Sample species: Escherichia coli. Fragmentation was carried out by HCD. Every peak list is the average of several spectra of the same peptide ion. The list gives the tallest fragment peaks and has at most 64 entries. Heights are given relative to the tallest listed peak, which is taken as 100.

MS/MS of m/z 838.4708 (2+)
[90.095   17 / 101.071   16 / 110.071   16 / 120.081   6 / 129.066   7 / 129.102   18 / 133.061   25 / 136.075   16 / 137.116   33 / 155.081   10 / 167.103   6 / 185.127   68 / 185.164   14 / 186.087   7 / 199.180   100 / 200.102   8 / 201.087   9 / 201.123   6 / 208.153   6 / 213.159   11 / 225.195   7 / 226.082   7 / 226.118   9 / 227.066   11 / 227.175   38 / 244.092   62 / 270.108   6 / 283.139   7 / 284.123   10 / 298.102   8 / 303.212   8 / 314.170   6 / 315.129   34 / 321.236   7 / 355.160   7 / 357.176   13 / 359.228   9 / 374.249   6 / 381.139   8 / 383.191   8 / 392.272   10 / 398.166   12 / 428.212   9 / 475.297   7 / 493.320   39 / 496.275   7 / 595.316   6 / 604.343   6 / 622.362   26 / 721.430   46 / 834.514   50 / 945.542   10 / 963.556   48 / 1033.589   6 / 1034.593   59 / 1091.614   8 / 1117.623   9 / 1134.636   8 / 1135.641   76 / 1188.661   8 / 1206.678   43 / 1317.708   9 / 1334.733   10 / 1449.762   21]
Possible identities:
1) LIDQATAEIVETAK[Label:13C(6)15N(2)]R[Label:13C(6)15N(4)] - very high, 99%
Modified residues: a heavy SILAC label on K14 and a heavy SILAC label on R15; Formula: C59[13C]12H124N14[15N]6O25; Calculated mass: 1674.9271 Da; Intensity explained: 72%; Bond coverage: 13 of 14; Protein's organism: Escherichia coli; Order not shown by the fragments: none
Peak labels: a2 = 199.180 | y10 = 1135.641 | y1 = 185.127 | DQ internal = 244.092 | y9 = 1034.593 | y7 = 834.514 | y8 = 963.556 | y6 = 721.430 | y11 = 1206.678 | y4 = 493.320 | b2 = 227.175 | DQA internal = 315.129 | y5 = 622.362 | y13 = 1449.762 | imm(Q) = 101.071 | IV-CO internal = 185.164 | IDQ internal = 357.176 | IV internal = 213.159 | y3 = 392.272 | y12 = 1334.733 | y8-H2O = 945.542 | IDQA internal = 428.212 | y10-H2O = 1117.623 | y12-NH3 = 1317.708 | AE internal = 201.087 | y11-H2O = 1188.661 | QA internal = 200.102 | y2 = 321.236 | AEI internal = 314.170 | AK[Label:13C(6)15N(2)] internal = 208.153